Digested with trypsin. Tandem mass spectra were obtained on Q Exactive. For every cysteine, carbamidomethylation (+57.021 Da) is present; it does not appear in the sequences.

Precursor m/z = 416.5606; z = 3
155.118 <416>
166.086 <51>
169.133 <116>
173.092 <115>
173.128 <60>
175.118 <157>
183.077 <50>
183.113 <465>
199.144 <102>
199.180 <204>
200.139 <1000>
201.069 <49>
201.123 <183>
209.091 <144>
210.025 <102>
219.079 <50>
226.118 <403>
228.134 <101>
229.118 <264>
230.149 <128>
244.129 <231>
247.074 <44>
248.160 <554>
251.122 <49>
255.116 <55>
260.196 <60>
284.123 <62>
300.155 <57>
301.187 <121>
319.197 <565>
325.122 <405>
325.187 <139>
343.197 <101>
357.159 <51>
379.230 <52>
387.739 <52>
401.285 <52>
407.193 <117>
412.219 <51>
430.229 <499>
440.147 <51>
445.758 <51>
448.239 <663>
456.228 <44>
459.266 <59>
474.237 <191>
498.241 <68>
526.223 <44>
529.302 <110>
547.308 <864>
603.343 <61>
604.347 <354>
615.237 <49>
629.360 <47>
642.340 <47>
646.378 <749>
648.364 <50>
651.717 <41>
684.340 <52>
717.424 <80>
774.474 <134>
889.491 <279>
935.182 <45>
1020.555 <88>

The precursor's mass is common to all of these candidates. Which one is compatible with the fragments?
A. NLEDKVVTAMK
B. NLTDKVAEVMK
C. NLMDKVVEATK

Option C. Matches among the b and y ions: 3 for A, 2 for B and 9 for C.

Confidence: 99%
Annotated peaks: {"248.160": "y2", "319.197": "y3", "448.239": "y4", "547.308": "y5", "646.378": "y6", "774.474": "y7", "387.739": "y7(2+)", "889.491": "y8", "228.134": "b2", "230.149": "y2-H2O", "301.187": "y3-H2O", "430.229": "y4-H2O", "529.302": "y5-H2O", "379.230": "y7-NH3(2+)", "684.340": "b6-NH3", "200.139": "a2", "173.092": "internal AT", "199.144": "internal VV", "201.123": "internal VE-CO", "219.079": "internal MD-CO", "229.118": "internal VE", "244.129": "internal DK", "247.074": "internal MD", "300.155": "internal VEA", "343.197": "internal DKV", "474.237": "internal MDKV"}